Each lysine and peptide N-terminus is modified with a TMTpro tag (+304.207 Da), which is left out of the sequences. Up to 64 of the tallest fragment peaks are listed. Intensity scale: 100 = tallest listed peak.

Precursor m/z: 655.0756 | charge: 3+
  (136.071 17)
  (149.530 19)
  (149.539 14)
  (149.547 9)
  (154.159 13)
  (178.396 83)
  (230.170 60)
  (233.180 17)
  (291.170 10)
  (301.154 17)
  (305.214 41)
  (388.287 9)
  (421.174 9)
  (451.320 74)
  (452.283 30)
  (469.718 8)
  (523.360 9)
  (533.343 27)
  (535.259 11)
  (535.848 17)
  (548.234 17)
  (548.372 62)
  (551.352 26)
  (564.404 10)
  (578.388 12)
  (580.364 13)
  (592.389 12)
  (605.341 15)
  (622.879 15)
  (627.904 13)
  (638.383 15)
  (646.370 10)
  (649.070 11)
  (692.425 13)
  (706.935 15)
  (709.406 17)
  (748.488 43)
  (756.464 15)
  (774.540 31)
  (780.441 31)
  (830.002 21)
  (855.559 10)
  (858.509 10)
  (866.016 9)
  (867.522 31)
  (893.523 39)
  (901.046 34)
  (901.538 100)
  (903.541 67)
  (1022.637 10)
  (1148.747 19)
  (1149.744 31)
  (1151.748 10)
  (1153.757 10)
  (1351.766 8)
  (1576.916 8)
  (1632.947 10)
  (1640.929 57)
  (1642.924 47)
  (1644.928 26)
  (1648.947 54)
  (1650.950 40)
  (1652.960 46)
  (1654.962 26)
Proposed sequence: FVSKLAEEK, 0.99
Mods: only the fixed ones | Formula: C72[13C]21H154N14[15N]6O24 | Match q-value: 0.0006 | Organism: Saccharomyces cerevisiae | Stretches of unproven order: none
Peak identities: 305.214 is whole tag, 451.320 is y1, 452.283 is b1, 523.360 is a2, 533.343 is b2-H2O, 535.848 is b4++, 551.352 is b2, 580.364 is y2, 592.389 is b5++, 627.904 is b6++, 638.383 is b3, 649.070 is precursor-H2O+++, 692.425 is b7++, 706.935 is y7++, 709.406 is y3, 756.464 is y8++, 780.441 is y4, 893.523 is y5

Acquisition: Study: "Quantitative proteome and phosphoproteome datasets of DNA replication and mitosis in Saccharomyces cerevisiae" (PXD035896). In terms of species, the sample is from Saccharomyces cerevisiae. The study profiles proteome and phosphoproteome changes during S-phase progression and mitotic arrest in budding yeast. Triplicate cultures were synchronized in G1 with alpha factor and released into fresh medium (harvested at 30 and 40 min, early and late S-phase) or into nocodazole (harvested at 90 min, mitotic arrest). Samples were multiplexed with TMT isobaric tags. Conditions of this sample: strain: W303; material: cells; genotype: wild type; medium: YEPD (yeast extract, peptone, glucose); method: TMT isobaric labelling. Protein cleavage by trypsin. The spectra were recorded with HCD fragmentation.